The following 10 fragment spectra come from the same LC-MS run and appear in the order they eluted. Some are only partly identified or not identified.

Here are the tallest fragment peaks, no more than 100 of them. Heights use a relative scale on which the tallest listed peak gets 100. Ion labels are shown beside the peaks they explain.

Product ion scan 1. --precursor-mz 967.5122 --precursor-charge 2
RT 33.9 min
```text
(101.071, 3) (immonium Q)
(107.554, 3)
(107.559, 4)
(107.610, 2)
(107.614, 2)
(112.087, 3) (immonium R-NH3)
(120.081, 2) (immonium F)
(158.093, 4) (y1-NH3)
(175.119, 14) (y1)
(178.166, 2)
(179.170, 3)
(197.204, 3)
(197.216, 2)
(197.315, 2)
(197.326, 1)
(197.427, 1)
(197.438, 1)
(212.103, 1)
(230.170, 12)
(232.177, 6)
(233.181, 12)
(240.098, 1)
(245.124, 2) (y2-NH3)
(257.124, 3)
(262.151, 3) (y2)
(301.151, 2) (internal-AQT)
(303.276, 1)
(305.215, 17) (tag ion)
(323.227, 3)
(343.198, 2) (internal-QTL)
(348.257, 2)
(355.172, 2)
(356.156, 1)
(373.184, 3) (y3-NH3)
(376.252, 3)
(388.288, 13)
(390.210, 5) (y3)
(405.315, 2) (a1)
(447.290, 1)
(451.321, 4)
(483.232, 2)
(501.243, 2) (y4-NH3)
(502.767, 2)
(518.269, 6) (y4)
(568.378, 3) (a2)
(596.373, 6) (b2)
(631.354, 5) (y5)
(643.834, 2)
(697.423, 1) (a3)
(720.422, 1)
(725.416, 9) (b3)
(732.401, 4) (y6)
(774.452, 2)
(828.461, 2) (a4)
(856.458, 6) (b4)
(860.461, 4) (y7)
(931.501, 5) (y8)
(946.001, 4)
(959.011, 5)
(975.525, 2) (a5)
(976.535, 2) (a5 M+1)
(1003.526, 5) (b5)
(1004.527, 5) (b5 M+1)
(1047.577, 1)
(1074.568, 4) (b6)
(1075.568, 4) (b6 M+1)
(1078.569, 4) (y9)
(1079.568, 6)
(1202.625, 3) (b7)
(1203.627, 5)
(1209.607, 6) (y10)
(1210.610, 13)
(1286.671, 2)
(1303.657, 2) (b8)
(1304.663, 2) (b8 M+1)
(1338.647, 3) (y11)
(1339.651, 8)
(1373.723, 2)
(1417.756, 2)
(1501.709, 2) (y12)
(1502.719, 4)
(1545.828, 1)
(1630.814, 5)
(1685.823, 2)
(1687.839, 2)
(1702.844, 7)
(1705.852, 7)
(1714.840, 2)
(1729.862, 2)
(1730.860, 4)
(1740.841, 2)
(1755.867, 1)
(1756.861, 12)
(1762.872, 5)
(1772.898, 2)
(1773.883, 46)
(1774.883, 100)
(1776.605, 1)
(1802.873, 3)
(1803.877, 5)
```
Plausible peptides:
  K[+304.2071]YEMFAQTLQQSR	0.70
  [+304.2071]-KYEMFAQTLQQSR	0.25

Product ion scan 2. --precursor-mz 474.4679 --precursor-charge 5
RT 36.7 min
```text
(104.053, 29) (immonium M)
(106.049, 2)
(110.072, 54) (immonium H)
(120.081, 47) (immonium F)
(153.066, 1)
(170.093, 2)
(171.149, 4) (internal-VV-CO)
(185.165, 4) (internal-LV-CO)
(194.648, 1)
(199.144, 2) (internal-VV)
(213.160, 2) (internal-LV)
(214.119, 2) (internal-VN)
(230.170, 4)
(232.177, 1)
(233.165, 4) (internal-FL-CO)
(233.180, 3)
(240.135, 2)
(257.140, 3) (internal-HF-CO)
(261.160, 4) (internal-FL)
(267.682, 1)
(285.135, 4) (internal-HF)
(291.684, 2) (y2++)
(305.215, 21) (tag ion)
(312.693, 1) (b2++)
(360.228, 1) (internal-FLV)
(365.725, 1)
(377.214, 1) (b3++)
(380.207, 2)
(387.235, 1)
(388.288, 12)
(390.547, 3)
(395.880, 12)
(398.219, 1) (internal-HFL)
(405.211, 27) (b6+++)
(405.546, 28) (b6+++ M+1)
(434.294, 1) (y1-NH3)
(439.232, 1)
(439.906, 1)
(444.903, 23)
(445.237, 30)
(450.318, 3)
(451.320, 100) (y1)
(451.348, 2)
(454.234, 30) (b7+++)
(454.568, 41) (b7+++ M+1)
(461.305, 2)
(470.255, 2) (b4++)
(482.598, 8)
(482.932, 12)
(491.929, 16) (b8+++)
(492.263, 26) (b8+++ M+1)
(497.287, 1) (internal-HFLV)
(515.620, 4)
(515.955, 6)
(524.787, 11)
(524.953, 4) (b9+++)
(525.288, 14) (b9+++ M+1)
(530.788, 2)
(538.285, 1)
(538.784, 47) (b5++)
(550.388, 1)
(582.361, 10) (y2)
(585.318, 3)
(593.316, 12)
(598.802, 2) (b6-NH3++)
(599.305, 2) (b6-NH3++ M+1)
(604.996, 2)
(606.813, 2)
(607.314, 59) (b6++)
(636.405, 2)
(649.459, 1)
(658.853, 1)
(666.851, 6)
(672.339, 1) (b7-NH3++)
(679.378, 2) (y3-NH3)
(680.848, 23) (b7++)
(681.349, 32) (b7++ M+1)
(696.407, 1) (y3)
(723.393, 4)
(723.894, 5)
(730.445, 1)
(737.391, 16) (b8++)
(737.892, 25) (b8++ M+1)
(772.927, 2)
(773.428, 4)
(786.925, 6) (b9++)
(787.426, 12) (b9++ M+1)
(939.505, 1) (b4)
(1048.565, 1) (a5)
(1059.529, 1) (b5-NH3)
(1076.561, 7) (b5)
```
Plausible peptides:
  [+304.2071]-YREWHHFLVVNMK[+304.2071] picked at isotope +1	0.99

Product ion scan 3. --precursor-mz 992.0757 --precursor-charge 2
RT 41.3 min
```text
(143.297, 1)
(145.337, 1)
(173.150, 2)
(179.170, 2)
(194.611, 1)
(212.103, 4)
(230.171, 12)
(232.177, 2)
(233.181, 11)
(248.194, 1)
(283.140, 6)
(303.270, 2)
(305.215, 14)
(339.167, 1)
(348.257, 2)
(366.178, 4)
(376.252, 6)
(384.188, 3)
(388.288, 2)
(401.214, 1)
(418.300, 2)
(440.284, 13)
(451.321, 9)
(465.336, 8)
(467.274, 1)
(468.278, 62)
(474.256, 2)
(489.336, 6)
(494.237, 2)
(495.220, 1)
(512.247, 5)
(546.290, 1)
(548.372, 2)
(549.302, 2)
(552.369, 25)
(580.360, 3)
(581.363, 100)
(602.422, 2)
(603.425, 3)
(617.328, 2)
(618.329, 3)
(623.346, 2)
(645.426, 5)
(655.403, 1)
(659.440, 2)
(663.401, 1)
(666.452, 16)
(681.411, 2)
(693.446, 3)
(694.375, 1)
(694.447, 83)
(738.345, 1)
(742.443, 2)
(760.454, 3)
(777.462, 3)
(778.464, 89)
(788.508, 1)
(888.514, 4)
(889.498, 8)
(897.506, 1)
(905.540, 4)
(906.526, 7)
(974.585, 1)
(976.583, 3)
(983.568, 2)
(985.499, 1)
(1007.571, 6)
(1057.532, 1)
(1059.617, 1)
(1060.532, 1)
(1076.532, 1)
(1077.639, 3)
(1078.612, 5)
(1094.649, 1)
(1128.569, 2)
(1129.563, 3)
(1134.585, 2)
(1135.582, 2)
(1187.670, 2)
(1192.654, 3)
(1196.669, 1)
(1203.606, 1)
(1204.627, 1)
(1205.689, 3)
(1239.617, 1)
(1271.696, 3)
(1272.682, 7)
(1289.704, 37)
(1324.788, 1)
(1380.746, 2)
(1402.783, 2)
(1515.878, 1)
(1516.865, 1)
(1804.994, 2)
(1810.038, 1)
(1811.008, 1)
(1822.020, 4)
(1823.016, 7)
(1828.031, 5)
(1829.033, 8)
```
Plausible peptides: unassigned

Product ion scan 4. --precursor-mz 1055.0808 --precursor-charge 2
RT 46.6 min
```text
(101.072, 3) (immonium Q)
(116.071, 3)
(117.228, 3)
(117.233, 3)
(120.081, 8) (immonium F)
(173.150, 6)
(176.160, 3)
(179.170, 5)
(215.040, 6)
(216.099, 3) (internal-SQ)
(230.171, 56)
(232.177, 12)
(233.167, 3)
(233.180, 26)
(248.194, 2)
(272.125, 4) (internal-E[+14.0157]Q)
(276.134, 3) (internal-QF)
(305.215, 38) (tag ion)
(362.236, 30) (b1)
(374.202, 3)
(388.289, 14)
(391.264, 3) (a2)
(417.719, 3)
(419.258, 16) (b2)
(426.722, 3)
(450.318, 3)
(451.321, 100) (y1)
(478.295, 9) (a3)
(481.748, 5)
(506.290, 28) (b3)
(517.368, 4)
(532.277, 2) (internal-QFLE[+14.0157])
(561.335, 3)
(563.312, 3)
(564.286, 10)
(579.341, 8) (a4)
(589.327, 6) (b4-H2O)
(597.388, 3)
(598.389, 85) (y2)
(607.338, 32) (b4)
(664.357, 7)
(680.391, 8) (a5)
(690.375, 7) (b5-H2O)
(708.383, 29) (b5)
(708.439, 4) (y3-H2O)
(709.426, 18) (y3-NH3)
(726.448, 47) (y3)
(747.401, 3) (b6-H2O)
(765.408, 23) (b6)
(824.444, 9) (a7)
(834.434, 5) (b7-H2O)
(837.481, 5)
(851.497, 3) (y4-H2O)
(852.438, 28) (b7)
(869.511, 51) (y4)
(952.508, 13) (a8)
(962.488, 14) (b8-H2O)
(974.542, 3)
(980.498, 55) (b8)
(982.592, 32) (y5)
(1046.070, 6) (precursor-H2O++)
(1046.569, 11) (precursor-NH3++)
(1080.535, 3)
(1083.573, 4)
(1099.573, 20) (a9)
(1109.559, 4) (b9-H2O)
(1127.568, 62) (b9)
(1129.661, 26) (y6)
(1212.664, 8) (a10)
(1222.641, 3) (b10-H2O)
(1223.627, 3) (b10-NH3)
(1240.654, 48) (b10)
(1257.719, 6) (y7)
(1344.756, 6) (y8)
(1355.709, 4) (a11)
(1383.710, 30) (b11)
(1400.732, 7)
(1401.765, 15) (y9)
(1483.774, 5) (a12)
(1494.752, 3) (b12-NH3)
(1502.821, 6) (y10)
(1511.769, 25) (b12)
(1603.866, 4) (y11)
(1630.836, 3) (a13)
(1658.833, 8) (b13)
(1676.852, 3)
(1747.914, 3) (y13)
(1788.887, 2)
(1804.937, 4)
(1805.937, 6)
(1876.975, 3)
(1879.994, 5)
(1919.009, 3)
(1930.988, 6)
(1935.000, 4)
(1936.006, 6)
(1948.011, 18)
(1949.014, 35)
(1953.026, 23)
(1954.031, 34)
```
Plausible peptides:
  [+304.2071]-GGSTTGSQFLE[+14.0157]QFK[+304.2071]	0.90

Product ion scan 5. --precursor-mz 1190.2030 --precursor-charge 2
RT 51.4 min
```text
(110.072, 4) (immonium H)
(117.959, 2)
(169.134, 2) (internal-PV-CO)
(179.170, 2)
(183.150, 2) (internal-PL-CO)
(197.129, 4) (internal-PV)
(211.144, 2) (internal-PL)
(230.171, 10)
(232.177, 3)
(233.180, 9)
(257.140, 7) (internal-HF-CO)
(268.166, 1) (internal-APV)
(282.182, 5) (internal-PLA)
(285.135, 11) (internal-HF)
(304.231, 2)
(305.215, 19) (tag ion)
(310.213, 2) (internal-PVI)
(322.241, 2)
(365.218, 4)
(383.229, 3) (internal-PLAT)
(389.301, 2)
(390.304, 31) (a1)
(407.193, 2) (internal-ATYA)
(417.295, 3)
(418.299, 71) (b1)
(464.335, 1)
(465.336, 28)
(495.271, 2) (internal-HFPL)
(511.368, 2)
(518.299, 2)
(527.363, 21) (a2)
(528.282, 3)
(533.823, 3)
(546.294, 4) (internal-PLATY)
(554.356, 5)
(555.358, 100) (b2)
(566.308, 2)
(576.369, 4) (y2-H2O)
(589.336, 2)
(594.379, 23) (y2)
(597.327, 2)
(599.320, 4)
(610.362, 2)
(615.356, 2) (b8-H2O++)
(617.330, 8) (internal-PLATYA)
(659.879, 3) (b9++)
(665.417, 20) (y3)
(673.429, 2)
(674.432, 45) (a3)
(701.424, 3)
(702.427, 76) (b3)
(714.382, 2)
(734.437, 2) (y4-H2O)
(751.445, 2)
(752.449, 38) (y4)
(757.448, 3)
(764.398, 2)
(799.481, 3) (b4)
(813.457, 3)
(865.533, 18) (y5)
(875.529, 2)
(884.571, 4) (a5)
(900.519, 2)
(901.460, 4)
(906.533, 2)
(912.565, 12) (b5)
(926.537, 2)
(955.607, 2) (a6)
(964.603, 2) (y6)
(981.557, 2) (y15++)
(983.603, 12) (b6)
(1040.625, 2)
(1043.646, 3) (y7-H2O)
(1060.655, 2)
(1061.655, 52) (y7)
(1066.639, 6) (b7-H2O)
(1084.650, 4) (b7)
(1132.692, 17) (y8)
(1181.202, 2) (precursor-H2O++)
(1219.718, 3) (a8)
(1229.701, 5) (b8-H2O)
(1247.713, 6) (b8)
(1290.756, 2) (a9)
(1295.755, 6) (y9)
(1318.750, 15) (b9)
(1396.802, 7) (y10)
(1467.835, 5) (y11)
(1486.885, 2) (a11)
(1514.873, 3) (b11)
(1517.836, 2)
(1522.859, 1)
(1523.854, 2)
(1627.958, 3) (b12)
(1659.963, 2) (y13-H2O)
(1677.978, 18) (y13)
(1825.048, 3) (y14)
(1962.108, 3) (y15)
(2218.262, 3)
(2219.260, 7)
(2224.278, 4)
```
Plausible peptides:
  [+304.2071]-IHFPLATYAPVISAE[+14.0157]K[+304.2071]	0.90

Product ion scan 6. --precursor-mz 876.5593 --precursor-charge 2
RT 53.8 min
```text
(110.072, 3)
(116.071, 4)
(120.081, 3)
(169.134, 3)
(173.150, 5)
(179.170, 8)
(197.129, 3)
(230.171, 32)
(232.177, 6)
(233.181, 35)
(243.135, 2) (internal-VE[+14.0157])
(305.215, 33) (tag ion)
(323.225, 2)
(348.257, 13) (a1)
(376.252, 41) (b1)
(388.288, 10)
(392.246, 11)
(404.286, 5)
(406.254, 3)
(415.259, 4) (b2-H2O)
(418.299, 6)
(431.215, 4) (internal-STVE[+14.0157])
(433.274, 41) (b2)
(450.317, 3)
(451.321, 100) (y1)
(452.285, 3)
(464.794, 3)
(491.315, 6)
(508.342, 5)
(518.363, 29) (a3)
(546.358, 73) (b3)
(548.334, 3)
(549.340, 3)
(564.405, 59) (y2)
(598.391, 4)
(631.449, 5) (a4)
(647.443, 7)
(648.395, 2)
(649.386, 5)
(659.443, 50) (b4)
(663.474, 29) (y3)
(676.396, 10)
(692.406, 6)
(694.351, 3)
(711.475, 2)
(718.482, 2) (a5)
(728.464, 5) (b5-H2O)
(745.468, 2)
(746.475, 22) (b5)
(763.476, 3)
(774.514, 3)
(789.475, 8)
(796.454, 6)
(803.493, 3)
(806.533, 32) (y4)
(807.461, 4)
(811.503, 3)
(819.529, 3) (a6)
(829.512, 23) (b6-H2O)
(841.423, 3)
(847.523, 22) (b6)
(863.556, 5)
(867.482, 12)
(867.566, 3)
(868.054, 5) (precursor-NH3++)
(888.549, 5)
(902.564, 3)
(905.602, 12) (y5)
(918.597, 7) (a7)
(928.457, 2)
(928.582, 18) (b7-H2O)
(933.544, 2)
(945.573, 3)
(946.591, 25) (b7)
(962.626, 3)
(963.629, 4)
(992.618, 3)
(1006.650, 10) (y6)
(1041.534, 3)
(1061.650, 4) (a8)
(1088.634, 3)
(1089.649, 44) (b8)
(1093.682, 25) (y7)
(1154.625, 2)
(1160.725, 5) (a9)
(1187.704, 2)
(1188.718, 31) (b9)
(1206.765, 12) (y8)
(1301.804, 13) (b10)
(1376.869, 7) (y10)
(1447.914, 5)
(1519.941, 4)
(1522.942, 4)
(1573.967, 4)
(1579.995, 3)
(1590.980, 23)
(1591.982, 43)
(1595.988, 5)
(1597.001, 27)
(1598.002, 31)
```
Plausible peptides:
  [+304.2071]-AGIISTVE[+14.0157]VLK[+304.2071]	0.90

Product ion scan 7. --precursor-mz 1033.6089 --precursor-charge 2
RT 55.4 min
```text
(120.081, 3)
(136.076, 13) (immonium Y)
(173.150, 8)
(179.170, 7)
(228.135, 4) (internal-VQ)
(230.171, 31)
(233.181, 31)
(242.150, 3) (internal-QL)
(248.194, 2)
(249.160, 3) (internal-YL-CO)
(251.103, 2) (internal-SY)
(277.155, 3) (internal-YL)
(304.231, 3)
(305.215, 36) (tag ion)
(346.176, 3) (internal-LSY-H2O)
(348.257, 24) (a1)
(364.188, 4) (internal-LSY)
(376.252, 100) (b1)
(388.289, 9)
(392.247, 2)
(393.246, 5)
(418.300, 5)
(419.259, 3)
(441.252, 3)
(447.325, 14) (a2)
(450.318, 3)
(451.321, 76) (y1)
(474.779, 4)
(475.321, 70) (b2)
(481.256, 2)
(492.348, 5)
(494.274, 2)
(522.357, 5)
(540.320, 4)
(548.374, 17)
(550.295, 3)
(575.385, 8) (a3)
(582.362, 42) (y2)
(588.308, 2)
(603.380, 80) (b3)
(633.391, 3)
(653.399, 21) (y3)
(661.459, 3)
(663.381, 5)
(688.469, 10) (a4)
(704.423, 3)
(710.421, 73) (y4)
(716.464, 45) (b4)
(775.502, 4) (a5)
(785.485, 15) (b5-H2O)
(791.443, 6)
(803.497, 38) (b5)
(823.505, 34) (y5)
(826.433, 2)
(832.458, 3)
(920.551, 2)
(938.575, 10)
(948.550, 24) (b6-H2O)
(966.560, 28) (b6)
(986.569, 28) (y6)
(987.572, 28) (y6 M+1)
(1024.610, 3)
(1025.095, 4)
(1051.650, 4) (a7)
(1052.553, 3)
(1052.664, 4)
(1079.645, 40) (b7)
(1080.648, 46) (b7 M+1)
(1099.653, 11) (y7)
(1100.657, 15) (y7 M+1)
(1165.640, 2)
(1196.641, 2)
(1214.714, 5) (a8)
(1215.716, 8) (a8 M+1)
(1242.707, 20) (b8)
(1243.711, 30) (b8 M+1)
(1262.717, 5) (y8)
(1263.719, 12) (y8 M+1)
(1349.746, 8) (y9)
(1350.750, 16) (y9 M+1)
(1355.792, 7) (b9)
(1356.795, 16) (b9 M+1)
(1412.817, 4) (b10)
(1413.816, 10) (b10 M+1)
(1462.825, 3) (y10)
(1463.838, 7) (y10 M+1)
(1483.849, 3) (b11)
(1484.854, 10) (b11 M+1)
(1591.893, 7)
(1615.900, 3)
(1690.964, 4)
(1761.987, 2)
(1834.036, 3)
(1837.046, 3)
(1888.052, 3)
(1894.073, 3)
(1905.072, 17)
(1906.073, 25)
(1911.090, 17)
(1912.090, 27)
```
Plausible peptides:
  [+304.2071]-AVQLSYLYLGAMK[+304.2071] picked at isotope +1	0.99

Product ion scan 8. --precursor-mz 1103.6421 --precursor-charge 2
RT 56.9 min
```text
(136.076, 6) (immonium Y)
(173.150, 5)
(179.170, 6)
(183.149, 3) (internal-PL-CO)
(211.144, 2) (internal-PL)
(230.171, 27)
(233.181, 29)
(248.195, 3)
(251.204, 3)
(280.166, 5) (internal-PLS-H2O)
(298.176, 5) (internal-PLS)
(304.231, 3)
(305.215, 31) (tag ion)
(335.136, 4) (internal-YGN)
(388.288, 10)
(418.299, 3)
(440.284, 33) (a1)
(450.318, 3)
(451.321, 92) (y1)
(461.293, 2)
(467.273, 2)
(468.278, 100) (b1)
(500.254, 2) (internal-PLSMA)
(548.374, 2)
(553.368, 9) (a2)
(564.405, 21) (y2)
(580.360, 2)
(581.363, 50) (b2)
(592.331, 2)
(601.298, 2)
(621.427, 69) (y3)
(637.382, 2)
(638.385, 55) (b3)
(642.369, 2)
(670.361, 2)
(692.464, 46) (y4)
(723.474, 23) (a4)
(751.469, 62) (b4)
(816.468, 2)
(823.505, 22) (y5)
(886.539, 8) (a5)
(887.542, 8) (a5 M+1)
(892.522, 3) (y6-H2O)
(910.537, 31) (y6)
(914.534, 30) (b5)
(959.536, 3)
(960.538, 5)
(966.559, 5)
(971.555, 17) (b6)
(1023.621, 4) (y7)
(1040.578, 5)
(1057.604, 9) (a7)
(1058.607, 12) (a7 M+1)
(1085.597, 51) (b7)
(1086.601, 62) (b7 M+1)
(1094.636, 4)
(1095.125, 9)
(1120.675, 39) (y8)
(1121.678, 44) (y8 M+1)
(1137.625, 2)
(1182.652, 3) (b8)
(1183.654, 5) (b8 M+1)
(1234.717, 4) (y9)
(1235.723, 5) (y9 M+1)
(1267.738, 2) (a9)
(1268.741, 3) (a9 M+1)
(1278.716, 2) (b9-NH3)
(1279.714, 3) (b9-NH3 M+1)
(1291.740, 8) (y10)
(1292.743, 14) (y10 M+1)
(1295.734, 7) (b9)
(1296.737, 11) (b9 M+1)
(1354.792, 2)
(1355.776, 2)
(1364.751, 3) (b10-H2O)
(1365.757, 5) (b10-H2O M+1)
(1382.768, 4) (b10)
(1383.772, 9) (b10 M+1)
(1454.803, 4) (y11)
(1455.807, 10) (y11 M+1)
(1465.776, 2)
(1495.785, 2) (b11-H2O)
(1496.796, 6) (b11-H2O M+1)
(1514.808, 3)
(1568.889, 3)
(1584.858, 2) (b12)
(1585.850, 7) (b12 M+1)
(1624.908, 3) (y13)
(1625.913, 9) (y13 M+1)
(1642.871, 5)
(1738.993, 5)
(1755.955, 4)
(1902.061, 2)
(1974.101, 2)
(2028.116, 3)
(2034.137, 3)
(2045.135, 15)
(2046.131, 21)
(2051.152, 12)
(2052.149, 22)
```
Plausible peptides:
  [+304.2071]-YLGLYGNPLSMAGLK[+304.2071] picked at isotope +1	0.99

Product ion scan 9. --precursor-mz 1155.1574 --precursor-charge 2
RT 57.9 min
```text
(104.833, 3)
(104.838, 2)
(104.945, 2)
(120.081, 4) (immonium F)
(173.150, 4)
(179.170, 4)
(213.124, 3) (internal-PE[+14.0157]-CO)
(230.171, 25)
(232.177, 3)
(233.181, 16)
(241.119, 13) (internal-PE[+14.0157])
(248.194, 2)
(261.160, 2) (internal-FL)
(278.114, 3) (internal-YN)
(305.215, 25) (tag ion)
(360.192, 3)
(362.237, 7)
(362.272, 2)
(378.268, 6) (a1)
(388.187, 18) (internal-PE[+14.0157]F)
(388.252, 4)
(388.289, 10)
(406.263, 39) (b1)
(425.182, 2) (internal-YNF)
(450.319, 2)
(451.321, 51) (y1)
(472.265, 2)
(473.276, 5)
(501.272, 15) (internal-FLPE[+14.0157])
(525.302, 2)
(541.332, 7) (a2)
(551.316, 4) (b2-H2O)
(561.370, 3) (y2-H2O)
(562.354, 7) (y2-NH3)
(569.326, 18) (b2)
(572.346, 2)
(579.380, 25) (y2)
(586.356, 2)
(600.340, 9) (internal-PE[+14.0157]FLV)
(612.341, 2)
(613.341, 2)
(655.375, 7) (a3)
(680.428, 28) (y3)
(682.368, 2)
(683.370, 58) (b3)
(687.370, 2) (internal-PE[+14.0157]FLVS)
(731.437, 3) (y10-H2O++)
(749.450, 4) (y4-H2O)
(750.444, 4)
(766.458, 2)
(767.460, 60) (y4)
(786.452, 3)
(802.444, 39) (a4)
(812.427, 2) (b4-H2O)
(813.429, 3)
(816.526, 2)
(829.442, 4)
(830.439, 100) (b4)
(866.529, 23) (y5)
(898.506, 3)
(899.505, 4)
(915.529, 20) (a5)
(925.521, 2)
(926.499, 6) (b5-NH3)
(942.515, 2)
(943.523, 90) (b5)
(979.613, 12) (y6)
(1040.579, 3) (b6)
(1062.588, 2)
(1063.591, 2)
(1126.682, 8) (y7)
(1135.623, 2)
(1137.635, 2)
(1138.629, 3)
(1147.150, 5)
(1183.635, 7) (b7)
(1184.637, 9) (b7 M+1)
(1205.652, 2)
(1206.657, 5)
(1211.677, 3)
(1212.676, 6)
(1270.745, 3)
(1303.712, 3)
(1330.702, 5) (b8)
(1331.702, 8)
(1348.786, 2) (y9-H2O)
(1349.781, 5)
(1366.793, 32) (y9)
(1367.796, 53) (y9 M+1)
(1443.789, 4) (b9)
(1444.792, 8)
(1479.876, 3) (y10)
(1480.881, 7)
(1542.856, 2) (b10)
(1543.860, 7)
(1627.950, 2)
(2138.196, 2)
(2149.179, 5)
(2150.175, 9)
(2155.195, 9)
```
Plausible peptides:
  [+304.2071]-TYNFLPE[+14.0157]FLVSTQK[+304.2071]	0.90

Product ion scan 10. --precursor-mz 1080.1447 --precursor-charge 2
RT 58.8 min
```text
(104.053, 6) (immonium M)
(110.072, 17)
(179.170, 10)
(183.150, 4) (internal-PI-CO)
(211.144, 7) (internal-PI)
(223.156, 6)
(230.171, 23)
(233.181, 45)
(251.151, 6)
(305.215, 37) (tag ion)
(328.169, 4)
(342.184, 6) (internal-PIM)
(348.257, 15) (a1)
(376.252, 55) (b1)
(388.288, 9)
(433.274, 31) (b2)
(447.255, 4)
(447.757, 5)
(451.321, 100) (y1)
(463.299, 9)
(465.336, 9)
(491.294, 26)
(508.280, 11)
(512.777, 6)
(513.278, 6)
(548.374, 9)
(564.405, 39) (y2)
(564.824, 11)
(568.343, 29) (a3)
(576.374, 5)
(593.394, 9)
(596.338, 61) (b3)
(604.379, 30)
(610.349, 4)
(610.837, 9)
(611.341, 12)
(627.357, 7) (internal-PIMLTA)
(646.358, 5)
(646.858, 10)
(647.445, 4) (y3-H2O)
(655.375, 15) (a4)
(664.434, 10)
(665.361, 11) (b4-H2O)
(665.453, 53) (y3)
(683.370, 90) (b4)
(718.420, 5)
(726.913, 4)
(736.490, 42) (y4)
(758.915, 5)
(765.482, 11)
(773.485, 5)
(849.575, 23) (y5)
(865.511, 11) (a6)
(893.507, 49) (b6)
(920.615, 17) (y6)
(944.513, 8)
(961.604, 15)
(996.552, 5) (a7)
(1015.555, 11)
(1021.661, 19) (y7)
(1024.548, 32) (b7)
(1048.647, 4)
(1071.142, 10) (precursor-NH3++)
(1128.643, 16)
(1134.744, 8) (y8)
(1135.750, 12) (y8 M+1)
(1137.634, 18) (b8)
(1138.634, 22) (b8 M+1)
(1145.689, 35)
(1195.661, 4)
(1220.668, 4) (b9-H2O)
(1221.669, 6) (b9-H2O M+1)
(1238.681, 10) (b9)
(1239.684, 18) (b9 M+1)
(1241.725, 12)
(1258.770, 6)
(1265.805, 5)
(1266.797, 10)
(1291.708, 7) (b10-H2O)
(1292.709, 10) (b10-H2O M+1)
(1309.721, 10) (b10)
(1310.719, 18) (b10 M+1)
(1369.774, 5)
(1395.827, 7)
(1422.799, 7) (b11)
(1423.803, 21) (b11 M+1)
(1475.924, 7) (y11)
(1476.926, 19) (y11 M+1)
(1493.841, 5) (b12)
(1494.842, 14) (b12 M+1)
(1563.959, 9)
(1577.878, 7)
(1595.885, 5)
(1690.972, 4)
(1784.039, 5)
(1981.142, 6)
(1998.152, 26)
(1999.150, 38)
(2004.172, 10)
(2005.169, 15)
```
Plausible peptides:
  [+304.2071]-AGYSPIMLTALATLK[+304.2071] picked at isotope +1	0.99

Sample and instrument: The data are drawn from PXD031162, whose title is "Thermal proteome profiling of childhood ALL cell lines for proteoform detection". The sample was taken from Homo sapiens. Digestion enzyme: trypsin. The mass spectrometer used was Q Exactive HF, with HCD as the fragmentation method.